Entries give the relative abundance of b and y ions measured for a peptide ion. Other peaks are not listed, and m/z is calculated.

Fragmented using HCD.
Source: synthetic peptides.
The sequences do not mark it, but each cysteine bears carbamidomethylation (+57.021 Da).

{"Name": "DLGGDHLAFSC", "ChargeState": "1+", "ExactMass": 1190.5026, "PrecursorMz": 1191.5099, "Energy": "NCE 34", "ms2": [[179.05, 29, "y1"], [229.12, 32, "b2"], [266.08, 54, "y2"], [286.14, 10, "b3"], [343.16, 23, "b4"], [413.15, 20, "y3"], [458.19, 44, "b5"], [484.19, 12, "y4"], [595.25, 1000, "b6"], [597.27, 15, "y5"], [708.33, 664, "b7"], [734.33, 94, "y6"], [779.37, 531, "b8"], [849.36, 10, "y7"], [906.38, 12, "y8"], [926.44, 149, "b9"], [963.40, 27, "y9"], [1013.47, 44, "b10"], [1076.48, 20, "y10"]]}

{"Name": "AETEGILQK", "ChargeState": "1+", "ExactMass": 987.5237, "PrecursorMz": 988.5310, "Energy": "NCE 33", "ms2": [[147.11, 211, "y1"], [201.09, 266, "b2"], [275.17, 465, "y2"], [388.26, 1000, "y3"], [488.20, 568, "b5"], [558.36, 473, "y5"], [601.28, 676, "b6"]]}

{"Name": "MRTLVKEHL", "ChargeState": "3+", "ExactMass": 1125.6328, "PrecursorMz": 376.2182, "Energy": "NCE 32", "ms2": [[132.10, 248, "y1"], [195.10, 49, "b3^2+"], [269.16, 910, "y2"], [288.15, 344, "b2"], [313.19, 27, "y5^2+"], [389.20, 821, "b3"], [398.20, 243, "y3"], [429.75, 39, "b7^2+"], [498.28, 323, "b8^2+"], [502.28, 1000, "b4"], [526.30, 441, "y4"], [601.35, 172, "b5"], [625.37, 122, "y5"], [729.44, 93, "b6"], [858.49, 52, "b7"]]}

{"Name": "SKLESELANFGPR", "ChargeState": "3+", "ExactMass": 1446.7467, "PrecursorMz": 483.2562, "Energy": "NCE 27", "ms2": [[136.59, 7, "y2^2+"], [175.12, 46, "y1"], [216.13, 91, "b2"], [238.63, 80, "y4^2+"], [272.17, 172, "y2"], [273.15, 5, "b5^2+"], [295.66, 68, "y5^2+"], [329.19, 710, "y3"], [331.17, 30, "y6^2+"], [337.67, 62, "b6^2+"], [387.72, 25, "y7^2+"], [394.21, 64, "b7^2+"], [429.73, 25, "b8^2+"], [458.26, 126, "b4"], [476.26, 618, "y4"], [486.75, 17, "b9^2+"], [545.29, 85, "b5"], [560.28, 27, "y10^2+"], [560.29, 27, "b10^2+"], [590.30, 1000, "y5"], [661.34, 524, "y6"], [674.34, 704, "b6"], [774.43, 93, "y7"], [787.42, 417, "b7"], [858.46, 171, "b8"], [903.47, 7, "y8"], [972.50, 148, "b9"], [990.50, 15, "y9"]]}

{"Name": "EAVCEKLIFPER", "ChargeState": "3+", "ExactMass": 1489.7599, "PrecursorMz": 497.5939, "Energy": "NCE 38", "ms2": [[175.12, 452, "y1"], [201.09, 73, "b2"], [201.11, 130, "y3^2+"], [274.64, 24, "y4^2+"], [304.16, 88, "y2"], [401.21, 1000, "y3"], [451.78, 34, "y7^2+"], [460.19, 7, "b4"], [548.28, 806, "y4"], [596.31, 78, "y9^2+"], [645.85, 9, "y10^2+"], [661.37, 435, "y5"], [774.45, 317, "y6"], [830.41, 33, "b7"], [902.55, 124, "y7"], [1031.59, 69, "y8"], [1191.62, 14, "y9"]]}